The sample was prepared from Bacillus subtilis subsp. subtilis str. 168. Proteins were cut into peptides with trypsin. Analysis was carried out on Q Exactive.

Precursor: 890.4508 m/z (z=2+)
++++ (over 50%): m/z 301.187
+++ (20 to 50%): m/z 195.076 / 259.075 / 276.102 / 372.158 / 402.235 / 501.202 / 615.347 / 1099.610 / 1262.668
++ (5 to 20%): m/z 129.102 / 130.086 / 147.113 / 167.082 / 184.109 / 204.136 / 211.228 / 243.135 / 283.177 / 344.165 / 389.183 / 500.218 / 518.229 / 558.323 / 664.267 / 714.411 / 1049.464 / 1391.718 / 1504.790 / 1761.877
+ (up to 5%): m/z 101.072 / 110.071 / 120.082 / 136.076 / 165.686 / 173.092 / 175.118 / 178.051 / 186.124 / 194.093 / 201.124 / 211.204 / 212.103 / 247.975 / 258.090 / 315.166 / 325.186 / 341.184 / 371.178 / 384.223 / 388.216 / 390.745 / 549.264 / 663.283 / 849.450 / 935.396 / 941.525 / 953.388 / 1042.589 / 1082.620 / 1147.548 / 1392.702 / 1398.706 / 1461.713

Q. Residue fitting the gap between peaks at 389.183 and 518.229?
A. Gap: 129.046 | Match: glutamate (E) | Residue mass: 129.043

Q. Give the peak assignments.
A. y1 147.113, y2 204.136, y3 301.187, y4 402.235, y6 558.323, y7 615.347, y8 714.411, y11 1042.589, y12 1099.610, y13 1262.668, y14 1391.718, y15 1504.790, b2 276.102, b3 389.183, b4 518.229, y1-H2O 129.102, y1-NH3 130.086, y2-H2O 186.124, y3-H2O 283.177, y4-H2O 384.223, b2-CH4SO 212.103, b2-H2O 258.090, b2-NH3 259.075, b3-CH4SO 325.186, b3-H2O 371.178, b3-NH3 372.158, b4-H2O 500.218, b4-NH3 501.202, b5-H2O 663.283, b5-NH3 664.267, b8-H2O 935.396, b9-NH3 1049.464, b10-H2O 1147.548, b14-H2O 1461.713, a1 101.072, VT internal 201.124, LE internal 243.135, GGVT internal 315.166, imm. Y 136.076

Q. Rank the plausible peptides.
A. {"QM[+15.9949]LEYGTNIVGGVTPGK": "99%"}

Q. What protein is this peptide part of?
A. Succinate--CoA ligase [ADP-forming] subunit alpha (sucD, P80865), residues 27 to 43.

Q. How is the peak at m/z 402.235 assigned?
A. Peak at m/z 402.235, assigned y4: the last 4 residues (TPGK), charge 1+.

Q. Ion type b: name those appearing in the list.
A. b2, b3 and b4.